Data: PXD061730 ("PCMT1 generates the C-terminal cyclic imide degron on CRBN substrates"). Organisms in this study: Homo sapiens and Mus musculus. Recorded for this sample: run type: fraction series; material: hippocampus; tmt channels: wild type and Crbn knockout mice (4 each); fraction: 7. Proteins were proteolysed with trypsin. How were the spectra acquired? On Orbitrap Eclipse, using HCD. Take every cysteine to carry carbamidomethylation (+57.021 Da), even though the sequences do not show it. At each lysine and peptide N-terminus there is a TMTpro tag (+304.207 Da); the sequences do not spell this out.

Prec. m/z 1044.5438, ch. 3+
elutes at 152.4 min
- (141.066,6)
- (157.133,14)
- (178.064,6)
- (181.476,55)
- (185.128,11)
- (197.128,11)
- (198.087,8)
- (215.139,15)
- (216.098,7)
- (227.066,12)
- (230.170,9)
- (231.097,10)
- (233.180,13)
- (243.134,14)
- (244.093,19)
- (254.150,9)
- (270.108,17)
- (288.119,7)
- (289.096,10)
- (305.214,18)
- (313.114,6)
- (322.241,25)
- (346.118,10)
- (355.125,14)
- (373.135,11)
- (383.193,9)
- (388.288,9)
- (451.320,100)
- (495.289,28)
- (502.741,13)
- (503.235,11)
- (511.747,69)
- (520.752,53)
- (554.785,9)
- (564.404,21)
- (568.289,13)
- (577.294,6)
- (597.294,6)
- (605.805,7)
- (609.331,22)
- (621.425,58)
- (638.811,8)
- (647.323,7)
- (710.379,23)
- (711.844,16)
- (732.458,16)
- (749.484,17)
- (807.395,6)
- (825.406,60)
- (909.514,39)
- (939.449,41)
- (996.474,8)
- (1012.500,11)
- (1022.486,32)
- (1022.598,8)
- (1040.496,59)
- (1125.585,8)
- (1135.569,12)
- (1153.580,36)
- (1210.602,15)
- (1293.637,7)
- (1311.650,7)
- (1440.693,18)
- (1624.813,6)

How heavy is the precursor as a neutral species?
3130.610 Da, from (m/z − 1.00728) × 3.

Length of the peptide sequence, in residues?
Length: 22 residues.

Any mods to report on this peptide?
Yes, report oxidation to kynurenine on W1.

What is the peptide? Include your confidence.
{"W[Trp->Kynurenin]NTDNTLGTEIAIEDQICQGLK": "90%"}

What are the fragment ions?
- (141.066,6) ?
- (157.133,14) internal IA-CO
- (178.064,6) ?
- (181.476,55) ?
- (185.128,11) internal IA
- (197.128,11) internal TL-H2O
- (198.087,8) internal NT-H2O
- (215.139,15) internal TL
- (216.098,7) internal NT
- (227.066,12) ?
- (230.170,9) ?
- (231.097,10) internal TE
- (233.180,13) ?
- (243.134,14) internal EI
- (244.093,19) internal DQ
- (254.150,9) ?
- (270.108,17) internal GTE-H2O
- (288.119,7) internal GTE
- (289.096,10) internal CQ
- (305.214,18) whole tag
- (313.114,6) ?
- (322.241,25) ?
- (346.118,10) internal CQG
- (355.125,14) internal EDQ-H2O
- (373.135,11) internal EDQ
- (383.193,9) ?
- (388.288,9) ?
- (451.320,100) y1
- (495.289,28) b1
- (502.741,13) ?
- (503.235,11) ?
- (511.747,69) ?
- (520.752,53) ?
- (554.785,9) ?
- (564.404,21) y2
- (568.289,13) ?
- (577.294,6) ?
- (597.294,6) ?
- (605.805,7) ?
- (609.331,22) b2
- (621.425,58) y3
- (638.811,8) ?
- (647.323,7) ?
- (710.379,23) b3
- (711.844,16) ?
- (732.458,16) y4-NH3
- (749.484,17) y4
- (807.395,6) b4-H2O
- (825.406,60) b4
- (909.514,39) y5
- (939.449,41) b5
- (996.474,8) ?
- (1012.500,11) a6
- (1022.486,32) b6-H2O
- (1022.598,8) y6
- (1040.496,59) b6
- (1125.585,8) a7
- (1135.569,12) b7-H2O
- (1153.580,36) b7
- (1210.602,15) b8
- (1293.637,7) b9-H2O
- (1311.650,7) b9
- (1440.693,18) b10
- (1624.813,6) b12

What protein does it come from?
Non-selective voltage-gated ion channel VDAC2 (VDAC2, P45880, Homo sapiens), residues 86 to 107; number of other genes with the same peptide: 1.

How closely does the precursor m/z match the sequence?
Calculated m/z: 1044.5440; error: -0.2 ppm.

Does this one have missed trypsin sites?
No missed cleavages.

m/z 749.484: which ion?
Identity of m/z 749.484: y4 - the last 4 residues (QGLK), charge 1+.